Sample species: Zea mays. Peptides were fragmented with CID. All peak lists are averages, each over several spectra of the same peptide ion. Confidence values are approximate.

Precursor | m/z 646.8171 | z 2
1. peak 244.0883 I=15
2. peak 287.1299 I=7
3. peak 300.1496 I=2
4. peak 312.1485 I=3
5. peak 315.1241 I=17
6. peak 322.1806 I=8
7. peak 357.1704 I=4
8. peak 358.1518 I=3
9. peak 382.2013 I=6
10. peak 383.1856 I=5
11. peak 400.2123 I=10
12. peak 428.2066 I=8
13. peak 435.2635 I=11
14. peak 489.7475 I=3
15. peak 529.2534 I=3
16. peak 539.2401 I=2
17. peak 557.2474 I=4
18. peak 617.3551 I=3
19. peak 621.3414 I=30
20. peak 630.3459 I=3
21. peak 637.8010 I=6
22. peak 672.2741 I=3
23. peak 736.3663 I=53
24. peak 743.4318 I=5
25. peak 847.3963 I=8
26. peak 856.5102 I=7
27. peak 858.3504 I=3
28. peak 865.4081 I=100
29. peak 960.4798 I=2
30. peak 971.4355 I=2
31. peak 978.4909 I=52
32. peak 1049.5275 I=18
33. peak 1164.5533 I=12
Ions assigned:
y2+ +FR 322.1806
y3+ +L 435.2635
y4+ +W 621.3414
y5+ +D 736.3663
y6+ +E 865.4081
y7+ +L 978.4909
y7++ 489.7475
y8+ +A 1049.5275
y9+ +D 1164.5533
b3+ +GAD 244.0883
b4+ +A 315.1241
b5+ +L 428.2066
b6+ +E 557.2474
b7+ +D 672.2741
b8+ +W 858.3504
b9+ +L 971.4355
y6-H2O+ 847.3963
y7-H2O+ 960.4798
b6-H2O+ 539.2401
a4+ 287.1299
a5+ 400.2123
a6+ 529.2534
prec-H2O++ 637.8010
int DAL 300.1496
int LED 358.1518
Possible identities: {"GADALEDWLFR": 0.99}
Elemental formula: C59H85N15O18
Explained intensity: 91%
Order not fixed by the main ion series: G1-A2, F10-R11